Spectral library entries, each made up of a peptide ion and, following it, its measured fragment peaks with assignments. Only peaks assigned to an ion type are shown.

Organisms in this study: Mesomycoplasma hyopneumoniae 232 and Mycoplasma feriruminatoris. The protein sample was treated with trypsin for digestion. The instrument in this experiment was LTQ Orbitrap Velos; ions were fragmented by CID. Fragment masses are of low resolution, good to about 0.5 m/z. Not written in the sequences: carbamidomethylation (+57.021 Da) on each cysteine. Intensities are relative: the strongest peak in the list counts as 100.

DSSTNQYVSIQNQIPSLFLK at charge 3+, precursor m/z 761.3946
407.3	7	y3
530.3	7	y9^2
585.5	10	y10-H2O^2
594.5	15	y10^2
651.1	13	y11^2
694.6	55	y12^2
704.5	100	y6
705.4	39	y6+i
733.5	12	b13^2
779.4	3	b7-NH3
790.1	44	b14^2
796.4	5	b7
817.7	34	y7
818.6	10	y7+i
825.7	27	y14^2
877.4	9	b8-H2O
878.4	14	b8-NH3
879.5	5	b8-NH3+i
895.4	43	b8
896.4	14	b8+i
928.6	4	y8-NH3
945.6	8	y8
946.7	9	y16^2
964.5	7	b9-H2O
965.6	4	b9-H2O+i
982.5	9	b9
1012.2	9	b18^2
1059.6	12	y9
1068.8	9	b19^2
1095.6	6	b10
1096.5	4	b10+i
1187.8	4	y10
Probability correct: 0.99

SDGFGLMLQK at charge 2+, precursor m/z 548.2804
203.1	9	b2
257.1	2	y2-H2O
258.1	3	y2-NH3
260.0	10	b3
275.1	6	y2
379.1	18	a4
388.2	15	y3
407.1	12	b4
446.1	8	b5-H2O
504.7	4	y9^2
519.3	43	y4
520.3	11	y4+i
559.2	10	b6-H2O
577.2	11	b6
578.1	3	b6+i
632.3	19	y5
633.3	4	y5+i
672.3	8	y6-NH3
689.4	100	y6
690.3	37	y6+i
708.2	5	b7
803.3	6	b8-H2O
821.3	6	b8
836.4	10	y7
837.4	3	y7+i
876.5	3	y8-NH3
893.5	30	y8
894.6	8	y8+i
931.4	6	b9-H2O
949.4	10	b9
950.5	4	b9+i
Probability correct: 0.99

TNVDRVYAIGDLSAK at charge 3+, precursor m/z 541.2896
216.1	7	b2
352.3	9	y7^2
418.2	7	y4
451.5	18	b8-H2O^2
460.3	20	b8^2 or y9-H2O^2
508.0	9	b9-H2O^2 or y14^3
510.0	12	y10-H2O^2
586.4	5	b5
590.4	88	y6
591.4	15	y6+i
654.6	40	y12^2
685.4	11	b6
703.8	100	y13^2
760.9	8	y14^2
774.5	25	y8
775.5	5	y8+i
848.5	6	b7
919.5	18	b8
920.6	5	b8+i
Probability correct: 0.99

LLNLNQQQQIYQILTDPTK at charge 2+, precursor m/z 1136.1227
345.2	11	y3
460.3	5	y4
561.3	18	y5
568.4	5	b5
674.4	44	y6
675.4	11	y6+i
787.5	20	y7
807.6	11	b7-NH3
824.6	6	b7
897.6	6	y8-H2O
898.5	13	y8-NH3
909.5	7	y15^2
915.6	18	y8
916.6	5	y8+i
935.6	6	b8-NH3
952.7	5	b8
1023.1	7	y17^2
1063.7	9	b9-NH3
1078.6	100	y9
1079.6	22	y9+i
1176.7	17	b10-NH3
1177.7	8	b10-NH3+i
1191.7	42	y10
1192.8	11	y10+i
1193.8	16	b10
1194.8	14	b10+i
1301.9	6	y11-H2O
1302.9	8	y11-NH3
1319.8	47	y11
1320.7	14	y11+i
1339.7	7	b11-NH3
1356.8	7	b11
1447.9	54	y12
1449.0	21	y12+i
1485.0	7	b12
1559.0	10	y13-NH3
1576.0	45	y13
1576.9	15	y13+i
1581.0	10	b13-NH3
1597.9	21	b13
1599.0	21	b13+i
1693.9	7	b14-NH3
1704.1	40	y14
1705.1	16	y14+i
1711.2	12	b14
1712.1	6	b14+i
1795.1	7	b15-NH3
1800.9	5	y15-NH3
1812.1	7	b15
1813.2	8	b15+i
1818.0	26	y15
1819.1	18	y15+i
1927.2	21	b16
1928.2	25	b16+i
Probability correct: 0.99